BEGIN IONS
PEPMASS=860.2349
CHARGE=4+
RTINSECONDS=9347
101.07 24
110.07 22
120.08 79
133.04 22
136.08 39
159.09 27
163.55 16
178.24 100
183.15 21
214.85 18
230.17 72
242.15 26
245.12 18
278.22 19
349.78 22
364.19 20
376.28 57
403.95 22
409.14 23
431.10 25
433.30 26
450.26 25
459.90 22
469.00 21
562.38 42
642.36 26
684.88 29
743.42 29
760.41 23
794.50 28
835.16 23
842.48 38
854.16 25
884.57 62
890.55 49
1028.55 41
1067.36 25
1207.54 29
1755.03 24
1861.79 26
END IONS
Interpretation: (+229.16)-SIPDTVGELQVIELNLNQNQISQISVK(+229.16)
Estimated confidence: good, 90%
Elemental formula: C145[13C]8H259N37[15N]2O49
Share of listed intensity explained: 29%
Cleavages seen: 7 of 26
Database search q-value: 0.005
Protein match: Leucine rich repeat containing 57 (LRRC57, A0ABI7XS16)
Residues: 145-171
Annotated peaks: {"y1 +K(+229.16)": 376.28, "y3 +SV": 562.38, "y6 +SQI": 890.55, "b4": 642.36, "b5 +T": 743.42, "b6 +V": 842.48, "b8 +GE": 1028.55, "Q immonium": 101.07, "tag ion": 230.17}

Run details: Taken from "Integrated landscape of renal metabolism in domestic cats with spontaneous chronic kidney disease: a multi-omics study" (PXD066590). Sample species: Felis catus. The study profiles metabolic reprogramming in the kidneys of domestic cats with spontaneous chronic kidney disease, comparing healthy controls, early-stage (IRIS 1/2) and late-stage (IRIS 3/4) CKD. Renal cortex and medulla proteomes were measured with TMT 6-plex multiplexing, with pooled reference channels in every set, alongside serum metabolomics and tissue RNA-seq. Proteolysis was carried out with trypsin. These spectra were measured on Orbitrap Fusion Lumos.